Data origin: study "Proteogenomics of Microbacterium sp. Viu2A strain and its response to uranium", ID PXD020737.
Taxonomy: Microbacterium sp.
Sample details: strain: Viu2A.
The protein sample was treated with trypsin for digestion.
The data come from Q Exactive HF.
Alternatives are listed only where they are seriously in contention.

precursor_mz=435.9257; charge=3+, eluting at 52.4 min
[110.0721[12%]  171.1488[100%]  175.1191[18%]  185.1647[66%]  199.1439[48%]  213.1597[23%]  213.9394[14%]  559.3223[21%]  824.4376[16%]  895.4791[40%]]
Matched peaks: 175.1191 y1 +R | 559.3223 y5 | 824.4376 y8 +AGH | 895.4791 y9 +A | 199.1439 b2 +VV | 171.1488 a2 | 185.1647 int(VI-CO) | 213.1597 int(VI) | 110.0721 H immonium
Plausible peptides:
1. VVVIAAGHGLVDR | 0.90
Molecular formula: C58H100N18O16
Monoisotopic mass: 1304.7565 Da
Neutral mass: 1304.755 Da
Stretches of unproven order: V3-I4, A6-H8, G9-D12